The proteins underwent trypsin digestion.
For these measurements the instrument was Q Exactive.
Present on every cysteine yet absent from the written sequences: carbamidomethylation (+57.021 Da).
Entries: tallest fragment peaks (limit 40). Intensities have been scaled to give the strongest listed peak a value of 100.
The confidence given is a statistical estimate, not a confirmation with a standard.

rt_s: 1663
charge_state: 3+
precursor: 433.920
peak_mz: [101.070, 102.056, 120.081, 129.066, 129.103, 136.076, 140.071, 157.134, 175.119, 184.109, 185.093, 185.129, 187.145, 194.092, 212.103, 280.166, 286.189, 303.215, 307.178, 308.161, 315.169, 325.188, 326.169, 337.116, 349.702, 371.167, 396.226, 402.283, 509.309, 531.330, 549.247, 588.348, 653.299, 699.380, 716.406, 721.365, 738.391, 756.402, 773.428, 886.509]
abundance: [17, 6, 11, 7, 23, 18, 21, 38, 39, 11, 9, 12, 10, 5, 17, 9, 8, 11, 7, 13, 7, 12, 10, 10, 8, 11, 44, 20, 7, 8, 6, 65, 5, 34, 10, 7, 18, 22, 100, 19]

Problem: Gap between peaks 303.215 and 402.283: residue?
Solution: The match is valine (V): gap 99.068, residue mass 99.068.

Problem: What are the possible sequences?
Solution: QTLAIGQGEVKR
How sure: 99%

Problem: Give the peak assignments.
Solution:
101.070 → a1
102.056 → immonium E
157.134 → LA-CO internal
175.119 → y1
185.129 → LA internal
212.103 → b2-H2O
286.189 → y2-NH3
303.215 → y2
325.188 → b3-H2O
326.169 → b3-NH3
349.702 → y6-H2O²⁺
396.226 → b4-H2O
402.283 → y3
509.309 → b5-H2O
531.330 → y4
588.348 → y5
699.380 → y6-NH3
716.406 → y6
756.402 → y7-NH3
773.428 → y7
886.509 → y8

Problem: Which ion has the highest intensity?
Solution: Ion y7 is the peak at m/z 773.428: the last 7 residues (GQGEVKR), charge 1+.

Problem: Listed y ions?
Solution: y1, y2, y3, y4, y5, y6, y7 and y8.

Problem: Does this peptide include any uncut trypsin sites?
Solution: 1, namely after K11.